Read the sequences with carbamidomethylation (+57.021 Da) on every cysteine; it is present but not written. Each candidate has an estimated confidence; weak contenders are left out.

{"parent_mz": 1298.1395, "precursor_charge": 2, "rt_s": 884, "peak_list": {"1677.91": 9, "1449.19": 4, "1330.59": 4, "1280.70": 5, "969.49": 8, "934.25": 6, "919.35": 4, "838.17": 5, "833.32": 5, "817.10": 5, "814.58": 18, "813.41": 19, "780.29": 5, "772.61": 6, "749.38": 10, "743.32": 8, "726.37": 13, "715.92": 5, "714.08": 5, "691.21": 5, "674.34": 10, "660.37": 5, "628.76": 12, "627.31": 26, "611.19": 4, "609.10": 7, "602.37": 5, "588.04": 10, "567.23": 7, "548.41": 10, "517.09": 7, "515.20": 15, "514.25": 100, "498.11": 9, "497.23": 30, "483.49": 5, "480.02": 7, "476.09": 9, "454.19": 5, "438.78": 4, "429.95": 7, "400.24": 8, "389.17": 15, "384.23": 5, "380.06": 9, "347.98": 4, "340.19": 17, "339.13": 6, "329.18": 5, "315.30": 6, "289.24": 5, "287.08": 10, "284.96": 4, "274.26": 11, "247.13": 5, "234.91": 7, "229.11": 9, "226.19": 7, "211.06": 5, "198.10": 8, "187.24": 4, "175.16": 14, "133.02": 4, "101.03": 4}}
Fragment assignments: 175.16 (y1 +R), 289.24 (y2 +N), 514.25 (y4 +PQ), 627.31 (y5 +L), 726.37 (y6 +V), 813.41 (y7 +S), 969.49 (y9 +GV), 315.30 (b4), 588.04 (b6 +CI), 919.35 (b9 +DSE), 400.24 (y3-NH3), 497.23 (y4-NH3), 198.10 (b3-H2O), 287.08 (a4), 498.11 (y4-NH3 iso1), 515.20 (y4 iso1)
Candidate: ASGVCIDSESFLTTASGVSVLPQNR 0.90
Theoretical neutral mass: 2594.2646 Da | Precursor mass error: -0.1 ppm | Bonds covered: 10 of 24

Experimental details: Cleaved with trypsin. Recorded on Orbitrap Fusion Lumos. Fragment m/z values are accurate only to about 0.5.